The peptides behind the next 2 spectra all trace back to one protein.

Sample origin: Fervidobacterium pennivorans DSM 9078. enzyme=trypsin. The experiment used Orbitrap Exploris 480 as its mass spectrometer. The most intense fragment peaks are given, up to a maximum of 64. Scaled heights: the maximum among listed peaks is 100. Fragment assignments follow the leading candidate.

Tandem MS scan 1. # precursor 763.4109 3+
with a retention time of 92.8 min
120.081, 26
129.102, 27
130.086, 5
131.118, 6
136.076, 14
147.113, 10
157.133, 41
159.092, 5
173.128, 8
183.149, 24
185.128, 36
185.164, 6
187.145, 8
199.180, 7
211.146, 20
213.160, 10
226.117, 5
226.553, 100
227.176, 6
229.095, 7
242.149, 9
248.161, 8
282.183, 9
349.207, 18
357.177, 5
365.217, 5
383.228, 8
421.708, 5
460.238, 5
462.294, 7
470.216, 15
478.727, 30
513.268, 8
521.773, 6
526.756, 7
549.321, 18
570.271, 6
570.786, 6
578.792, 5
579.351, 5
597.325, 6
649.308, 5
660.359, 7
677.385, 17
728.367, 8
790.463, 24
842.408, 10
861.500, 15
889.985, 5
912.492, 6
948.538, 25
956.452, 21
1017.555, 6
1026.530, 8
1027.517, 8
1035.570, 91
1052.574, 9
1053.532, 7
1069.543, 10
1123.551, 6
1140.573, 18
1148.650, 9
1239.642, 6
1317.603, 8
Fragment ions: 129.10 [y1-H2O] | 130.09 [y1-NH3] | 147.11 [y1] | 157.13 [a2] | 183.15 [PL-CO internal] | 185.13 [b2] | 211.15 [PL internal] | 229.10 [NN internal] | 242.15 [LQ internal] | 248.16 [y2] | 282.18 [b3] | 349.21 [y3] | 462.29 [y4] | 549.32 [y5] | 570.79 [b10 2+] | 597.33 [PLKEE internal] | 660.36 [y6-NH3] | 677.39 [y6] | 728.37 [PLKEEM internal] | 790.46 [y7] | 861.50 [y8] | 912.49 [b8] | 948.54 [y9] | 1017.56 [y10-H2O] | 1026.53 [b9] | 1035.57 [y10] | 1123.55 [b10-NH3] | 1140.57 [b10] | 1148.65 [y11]
Potential peptides:
1. IAPLKEEMNNISSALQSITTK, near certain, 99%

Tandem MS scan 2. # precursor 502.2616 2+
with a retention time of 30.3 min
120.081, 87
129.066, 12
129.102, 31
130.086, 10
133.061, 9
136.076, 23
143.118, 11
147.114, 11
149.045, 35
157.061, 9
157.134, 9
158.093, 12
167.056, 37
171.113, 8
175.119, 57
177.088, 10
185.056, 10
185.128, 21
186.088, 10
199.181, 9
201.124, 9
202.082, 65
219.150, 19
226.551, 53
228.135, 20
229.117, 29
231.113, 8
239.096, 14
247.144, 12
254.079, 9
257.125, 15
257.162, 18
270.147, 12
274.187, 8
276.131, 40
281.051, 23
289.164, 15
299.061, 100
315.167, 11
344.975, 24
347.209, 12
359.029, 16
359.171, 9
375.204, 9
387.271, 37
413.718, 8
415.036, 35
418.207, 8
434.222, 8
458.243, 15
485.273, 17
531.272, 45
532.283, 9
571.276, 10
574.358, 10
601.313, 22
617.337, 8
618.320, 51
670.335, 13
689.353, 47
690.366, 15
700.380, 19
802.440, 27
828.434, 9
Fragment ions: 158.09 [y1-NH3] | 175.12 [y1] | 185.06 [b2-NH3] | 202.08 [b2] | 289.16 [y2] | 315.17 [b3] | 418.21 [y3] | 618.32 [y5] | 689.35 [y6] | 802.44 [y7]
Potential peptides:
1. SNLASLENR, near certain, 99%

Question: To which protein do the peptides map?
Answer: Uncharacterized protein (Ferpe_1377, H9UD60).

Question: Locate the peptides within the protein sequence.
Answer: SNLASLENR (129-137), IAPLKEEMNNISSALQSITTK (293-313).

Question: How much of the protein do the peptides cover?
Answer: 30 of its 358 residues (8%).